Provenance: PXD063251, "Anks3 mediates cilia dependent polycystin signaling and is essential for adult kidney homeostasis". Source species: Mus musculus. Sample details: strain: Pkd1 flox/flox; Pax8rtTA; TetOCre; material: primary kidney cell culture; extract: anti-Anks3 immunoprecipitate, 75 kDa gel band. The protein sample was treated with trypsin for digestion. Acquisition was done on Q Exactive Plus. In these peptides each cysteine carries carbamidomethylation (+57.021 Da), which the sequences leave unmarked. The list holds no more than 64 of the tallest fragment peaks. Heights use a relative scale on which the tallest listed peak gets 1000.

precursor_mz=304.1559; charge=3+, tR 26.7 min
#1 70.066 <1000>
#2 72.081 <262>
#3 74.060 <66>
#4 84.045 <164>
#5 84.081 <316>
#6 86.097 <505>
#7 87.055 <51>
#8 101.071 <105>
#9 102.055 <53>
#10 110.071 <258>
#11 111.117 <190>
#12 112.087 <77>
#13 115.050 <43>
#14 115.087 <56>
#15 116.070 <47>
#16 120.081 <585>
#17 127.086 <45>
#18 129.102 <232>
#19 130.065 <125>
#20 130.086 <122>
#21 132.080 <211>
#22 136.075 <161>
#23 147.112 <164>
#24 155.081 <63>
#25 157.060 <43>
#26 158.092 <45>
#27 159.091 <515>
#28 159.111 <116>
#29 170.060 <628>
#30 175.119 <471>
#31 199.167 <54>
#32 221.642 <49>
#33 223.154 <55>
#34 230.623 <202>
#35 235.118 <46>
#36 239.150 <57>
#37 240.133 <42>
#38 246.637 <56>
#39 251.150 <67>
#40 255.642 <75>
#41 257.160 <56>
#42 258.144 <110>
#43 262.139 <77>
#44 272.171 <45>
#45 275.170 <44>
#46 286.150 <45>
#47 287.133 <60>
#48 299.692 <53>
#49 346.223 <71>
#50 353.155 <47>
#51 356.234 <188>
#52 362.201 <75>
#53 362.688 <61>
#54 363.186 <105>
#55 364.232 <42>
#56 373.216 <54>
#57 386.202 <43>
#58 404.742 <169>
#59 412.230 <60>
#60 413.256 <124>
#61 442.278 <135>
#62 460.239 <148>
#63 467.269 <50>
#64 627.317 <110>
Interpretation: WPGSAHQK
Estimated confidence: 0.99
Formula: C41H59N13O11
Monoisotopic mass: 909.4457 Da
Mass error: +0.2 ppm
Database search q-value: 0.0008
Protein: Protein Shroom2 (Shroom2, A2ALU4)
Location: 479-486
Species: Mus musculus
Explained peaks: 70.066 (imm P), 74.060 (y1(2+)), 84.045 (imm Q-NH3), 84.081 (imm K-NH3), 101.071 (imm Q), 110.071 (imm H), 129.102 (y1-H2O), 130.086 (y1-NH3), 147.112 (y1), 159.091 (imm W), 257.160 (y2-H2O), 258.144 (y2-NH3), 275.170 (y2), 353.155 (internal GSAH), 362.688 (y7(2+)), 412.230 (y3), 627.317 (y6)